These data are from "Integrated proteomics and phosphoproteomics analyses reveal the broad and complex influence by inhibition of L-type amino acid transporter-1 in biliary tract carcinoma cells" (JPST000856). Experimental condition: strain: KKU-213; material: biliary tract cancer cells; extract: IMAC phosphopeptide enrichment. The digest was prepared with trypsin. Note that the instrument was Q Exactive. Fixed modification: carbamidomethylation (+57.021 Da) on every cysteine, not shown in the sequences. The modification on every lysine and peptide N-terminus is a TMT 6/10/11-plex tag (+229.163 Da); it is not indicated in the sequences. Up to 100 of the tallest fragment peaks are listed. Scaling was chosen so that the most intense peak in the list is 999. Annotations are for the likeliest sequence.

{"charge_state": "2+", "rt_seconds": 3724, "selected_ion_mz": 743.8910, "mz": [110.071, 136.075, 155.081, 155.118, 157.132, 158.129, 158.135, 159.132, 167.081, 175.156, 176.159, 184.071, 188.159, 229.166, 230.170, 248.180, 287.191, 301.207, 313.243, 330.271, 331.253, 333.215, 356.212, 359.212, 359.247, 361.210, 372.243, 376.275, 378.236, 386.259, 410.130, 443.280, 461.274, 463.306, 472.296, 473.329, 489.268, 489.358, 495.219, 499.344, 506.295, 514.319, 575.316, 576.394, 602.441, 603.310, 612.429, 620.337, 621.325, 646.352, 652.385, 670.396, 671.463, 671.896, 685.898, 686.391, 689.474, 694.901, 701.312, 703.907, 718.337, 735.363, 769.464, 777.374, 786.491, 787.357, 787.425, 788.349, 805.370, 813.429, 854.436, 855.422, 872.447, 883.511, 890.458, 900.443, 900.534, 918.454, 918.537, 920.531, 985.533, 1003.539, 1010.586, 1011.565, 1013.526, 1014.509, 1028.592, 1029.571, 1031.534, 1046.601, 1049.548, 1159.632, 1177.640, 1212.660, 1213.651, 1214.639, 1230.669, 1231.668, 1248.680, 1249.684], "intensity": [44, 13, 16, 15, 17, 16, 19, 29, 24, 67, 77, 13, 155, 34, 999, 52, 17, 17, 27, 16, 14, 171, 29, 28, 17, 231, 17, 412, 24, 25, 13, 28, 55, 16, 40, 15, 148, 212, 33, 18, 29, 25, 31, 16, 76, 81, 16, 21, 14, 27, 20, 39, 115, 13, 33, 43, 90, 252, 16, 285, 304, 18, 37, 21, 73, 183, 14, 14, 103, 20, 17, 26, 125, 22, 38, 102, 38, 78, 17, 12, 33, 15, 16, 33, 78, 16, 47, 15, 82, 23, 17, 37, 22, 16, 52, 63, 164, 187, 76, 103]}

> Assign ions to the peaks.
[(376.275, "y1+ +K"), (489.358, "y2+ +L"), (602.441, "y3+ +I"), (361.210, "b1+ +M"), (489.268, "b2+ +Q"), (603.310, "b3+ +N"), (718.337, "b4+ +D"), (359.247, "y1-NH3+"), (671.463, "y4-H3PO4+"), (786.491, "y5-H3PO4+"), (900.534, "y6-H3PO4+"), (1028.592, "y7-H3PO4+"), (701.312, "b4-NH3+"), (787.357, "b5-H3PO4+"), (900.443, "b6-H3PO4+"), (1013.526, "b7-H3PO4+"), (333.215, "a1+"), (461.274, "a2+"), (575.316, "a3+"), (694.901, "precursor-H3PO4++"), (230.170, "cleaved tag")]

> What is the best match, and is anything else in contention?
MQNDS(+79.97)ILK [99%]

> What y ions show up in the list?
y1, y2 and y3.

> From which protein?
Torsin-1A-interacting protein 1 (TOR1AIP1, Q5JTV8), residues 301 to 308.

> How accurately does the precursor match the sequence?
Calculated m/z 743.8907 implies an error of +0.4 ppm.